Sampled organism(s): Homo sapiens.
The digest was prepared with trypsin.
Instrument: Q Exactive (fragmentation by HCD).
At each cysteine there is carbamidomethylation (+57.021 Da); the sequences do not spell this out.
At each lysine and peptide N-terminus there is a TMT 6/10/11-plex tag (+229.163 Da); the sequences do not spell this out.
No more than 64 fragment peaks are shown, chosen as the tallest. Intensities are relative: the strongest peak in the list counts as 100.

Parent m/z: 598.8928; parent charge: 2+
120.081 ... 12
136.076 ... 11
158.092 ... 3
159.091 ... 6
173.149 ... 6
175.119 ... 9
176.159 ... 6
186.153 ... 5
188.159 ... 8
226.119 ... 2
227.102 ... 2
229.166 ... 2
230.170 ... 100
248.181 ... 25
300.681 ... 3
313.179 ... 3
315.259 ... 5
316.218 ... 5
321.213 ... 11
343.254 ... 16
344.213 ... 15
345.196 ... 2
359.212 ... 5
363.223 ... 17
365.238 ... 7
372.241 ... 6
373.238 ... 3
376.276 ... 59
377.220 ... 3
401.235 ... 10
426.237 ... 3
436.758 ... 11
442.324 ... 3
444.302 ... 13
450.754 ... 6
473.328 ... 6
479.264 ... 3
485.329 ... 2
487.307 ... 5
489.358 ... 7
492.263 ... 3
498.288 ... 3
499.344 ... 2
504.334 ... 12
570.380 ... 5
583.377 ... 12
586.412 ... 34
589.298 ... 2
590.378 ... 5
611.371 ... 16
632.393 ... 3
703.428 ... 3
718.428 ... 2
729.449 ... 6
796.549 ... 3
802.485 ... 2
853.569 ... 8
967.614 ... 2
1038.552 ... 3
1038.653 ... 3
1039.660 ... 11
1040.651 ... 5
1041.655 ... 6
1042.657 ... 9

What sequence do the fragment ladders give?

A precursor at m/z 598.8928 with charge 2+ means a neutral mass of 1195.771 Da.

Series: y; read from: C-terminus; start: water plus a proton (19.018):
y1 376.276: +357.258 = K(+229.16)
y2 489.358: +113.082 = L/I
y3 586.412: +97.054 = P
y5 796.549: +210.137 = a mass that would fit L/I + P
y6 853.569: +57.020 = G
The last y ion falls 343.21 short of MH+, which corresponds to N with the terminal +229.16

b ladder as read from the N-terminus, with a proton (1.007) as the base:
b1 344.213: +343.206 = N with the terminal +229.16
b2 401.235: +57.022 = G
b3 498.288: +97.053 = P
b4 611.371: +113.083 = L/I
(MH+ - H2O) less the final b ion: 567.40 = a stretch that the mass alone does not identify

The peptide NGPLPLK is the match, with a theoretical mass of 1195.769 Da. Telling L from I takes more than these masses.

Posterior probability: 0.99
Annotated peaks:
mz,ion
230.170,whole tag
316.218,a1
344.213,b1
373.238,a2
376.276,y1
401.235,b2
489.358,y2
498.288,b3
583.377,a4
586.412,y3
590.378,p-NH3(2+)
611.371,b4
796.549,y5
853.569,y6